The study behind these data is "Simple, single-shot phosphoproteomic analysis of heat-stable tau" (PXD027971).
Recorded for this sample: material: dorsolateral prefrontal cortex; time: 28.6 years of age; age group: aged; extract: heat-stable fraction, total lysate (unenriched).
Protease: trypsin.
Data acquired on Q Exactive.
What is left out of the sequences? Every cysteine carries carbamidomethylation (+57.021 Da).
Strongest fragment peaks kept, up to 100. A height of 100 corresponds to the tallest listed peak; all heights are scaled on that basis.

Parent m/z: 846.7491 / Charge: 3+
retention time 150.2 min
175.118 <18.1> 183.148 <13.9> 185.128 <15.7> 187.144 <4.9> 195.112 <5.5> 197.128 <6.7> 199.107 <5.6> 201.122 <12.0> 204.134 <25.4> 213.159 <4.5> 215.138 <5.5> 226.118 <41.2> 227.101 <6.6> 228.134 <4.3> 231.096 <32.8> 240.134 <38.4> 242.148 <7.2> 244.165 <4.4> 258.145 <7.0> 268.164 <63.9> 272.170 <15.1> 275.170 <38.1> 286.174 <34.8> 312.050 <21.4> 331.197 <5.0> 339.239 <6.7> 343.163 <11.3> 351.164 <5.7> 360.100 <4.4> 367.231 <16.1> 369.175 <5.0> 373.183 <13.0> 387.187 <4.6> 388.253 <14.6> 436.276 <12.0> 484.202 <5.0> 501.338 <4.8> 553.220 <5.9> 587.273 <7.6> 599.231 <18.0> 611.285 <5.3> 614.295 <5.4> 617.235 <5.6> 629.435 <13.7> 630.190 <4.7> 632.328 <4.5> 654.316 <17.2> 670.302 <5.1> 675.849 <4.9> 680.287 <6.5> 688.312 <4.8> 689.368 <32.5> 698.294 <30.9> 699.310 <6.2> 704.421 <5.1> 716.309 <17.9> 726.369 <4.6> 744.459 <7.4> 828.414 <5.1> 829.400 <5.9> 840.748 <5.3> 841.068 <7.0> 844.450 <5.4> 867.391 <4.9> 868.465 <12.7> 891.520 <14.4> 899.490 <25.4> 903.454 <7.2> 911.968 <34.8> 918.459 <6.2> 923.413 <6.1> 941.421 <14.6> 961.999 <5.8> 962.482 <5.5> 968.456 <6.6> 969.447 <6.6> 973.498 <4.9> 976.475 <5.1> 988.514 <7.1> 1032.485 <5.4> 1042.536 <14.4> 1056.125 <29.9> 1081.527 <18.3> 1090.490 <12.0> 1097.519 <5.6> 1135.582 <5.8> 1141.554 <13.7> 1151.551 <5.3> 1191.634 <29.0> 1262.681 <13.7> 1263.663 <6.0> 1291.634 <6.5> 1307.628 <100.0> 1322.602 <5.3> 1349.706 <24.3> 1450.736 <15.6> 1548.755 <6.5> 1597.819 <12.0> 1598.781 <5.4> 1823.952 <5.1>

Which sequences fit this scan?
1) EKEDDVPQFTSAGENFDKLIAGK (confident)

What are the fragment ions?
204.134 y2; 240.134 b2-H2O; 242.148 internal-IAG; 258.145 b2; 275.170 y3; 369.175 b3-H2O; 373.183 internal-PQF; 387.187 b3; 388.253 y4; 484.202 b4-H2O; 501.338 y5; 599.231 b5-H2O; 617.235 b5; 629.435 y6; 688.312 a6; 698.294 b6-H2O; 716.309 b6; 744.459 y7; 840.748 parent-H2O+++; 841.068 parent-NH3+++; 891.520 y8; 903.454 y17-NH3++; 911.968 y17++; 923.413 b8-H2O; 941.421 b8; 1191.634 y11; 1262.681 y12; 1349.706 y13; 1450.736 y14; 1597.819 y15
Further peaks fit a co-eluting peptide: ALTVPELTQQMFDAK/2 at m/z 846.44, with 185.128 b2; 286.174 b3; 611.285 y5; 1081.527 y9; 1307.628 y11